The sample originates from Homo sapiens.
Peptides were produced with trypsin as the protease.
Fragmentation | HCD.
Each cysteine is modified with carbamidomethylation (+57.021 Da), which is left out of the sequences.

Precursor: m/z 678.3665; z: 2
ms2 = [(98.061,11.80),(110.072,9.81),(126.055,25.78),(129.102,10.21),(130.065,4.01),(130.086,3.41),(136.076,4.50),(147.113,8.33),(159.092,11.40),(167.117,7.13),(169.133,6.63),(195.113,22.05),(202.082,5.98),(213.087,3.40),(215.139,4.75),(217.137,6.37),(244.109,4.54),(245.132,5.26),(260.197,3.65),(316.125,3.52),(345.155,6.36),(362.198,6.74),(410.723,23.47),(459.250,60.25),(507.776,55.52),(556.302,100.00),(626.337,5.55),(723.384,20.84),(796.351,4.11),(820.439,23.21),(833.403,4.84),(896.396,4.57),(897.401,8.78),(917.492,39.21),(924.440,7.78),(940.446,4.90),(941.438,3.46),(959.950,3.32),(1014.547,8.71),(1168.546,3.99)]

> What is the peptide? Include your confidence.
LMPPPPPPPGPMK
Chance of being right: 0.99

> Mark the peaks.
556.30 y11++, 459.25 y9++, 507.78 y10++, 917.49 y9, 410.72 y8++, 820.44 y8, 195.11 internal PP, 723.38 y7, 129.10 y1-H2O, 1014.55 y10, 147.11 y1, 167.12 internal PP-CO, 362.20 y7++, 217.14 a2, 626.34 y6, 245.13 b2, 130.09 y1-NH3

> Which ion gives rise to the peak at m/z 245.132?
The ion observed at m/z 245.132 is b2. It represents the first 2 residues (LM), charge 1+.

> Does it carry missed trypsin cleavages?
None present.